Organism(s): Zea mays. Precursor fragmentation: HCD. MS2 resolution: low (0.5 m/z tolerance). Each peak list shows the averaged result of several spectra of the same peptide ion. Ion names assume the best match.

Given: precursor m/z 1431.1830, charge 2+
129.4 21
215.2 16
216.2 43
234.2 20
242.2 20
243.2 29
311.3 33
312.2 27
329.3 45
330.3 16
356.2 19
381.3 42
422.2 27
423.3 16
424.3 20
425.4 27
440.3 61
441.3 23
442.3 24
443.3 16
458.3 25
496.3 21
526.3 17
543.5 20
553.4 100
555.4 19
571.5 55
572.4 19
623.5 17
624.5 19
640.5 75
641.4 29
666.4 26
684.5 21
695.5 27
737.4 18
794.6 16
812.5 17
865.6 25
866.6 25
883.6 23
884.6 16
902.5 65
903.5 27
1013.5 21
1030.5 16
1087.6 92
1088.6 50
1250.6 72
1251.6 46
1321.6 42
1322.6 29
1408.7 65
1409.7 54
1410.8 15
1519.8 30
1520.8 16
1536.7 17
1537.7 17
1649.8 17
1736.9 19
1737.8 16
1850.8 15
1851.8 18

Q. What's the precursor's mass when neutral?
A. 2860.351 Da, calculated as (m/z − 1.00728) × 2.

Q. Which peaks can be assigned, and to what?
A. 215.2 -> a2, 234.2 -> y2, 243.2 -> b2, 330.3 -> b3, 381.3 -> y3, 440.3 -> b4-H2O, 458.3 -> b4, 496.3 -> y4, 543.5 -> a5, 553.4 -> y5, 571.5 -> b5, 572.4 -> b5 M+1, 640.5 -> y6, 641.4 -> y6 M+1, 666.4 -> b6-H2O, 684.5 -> b6, 737.4 -> y7-H2O, 794.6 -> b7-H2O, 812.5 -> b7, 865.6 -> b8-H2O, 866.6 -> b8-NH3, 883.6 -> b8, 884.6 -> b8 M+1, 902.5 -> y8, 903.5 -> y8 M+1, 1013.5 -> y9-NH3, 1030.5 -> y9, 1087.6 -> y10, 1088.6 -> y10 M+1, 1250.6 -> y11, 1251.6 -> y11 M+1, 1321.6 -> y12, 1322.6 -> y12 M+1, 1408.7 -> y13, 1409.7 -> y13 M+1, 1519.8 -> y14-NH3, 1520.8 -> y14-NH3 M+1, 1536.7 -> y14, 1537.7 -> y14 M+1, 1649.8 -> y15, 1736.9 -> y16, 1737.8 -> y16 M+1, 1850.8 -> y17, 1851.8 -> y17 M+1

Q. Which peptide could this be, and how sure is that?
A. ELSQLLQAQNSLQSAYGQFDSGDFSK [secure]

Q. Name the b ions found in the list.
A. b2, b3, b4, b5, b6, b7 and b8.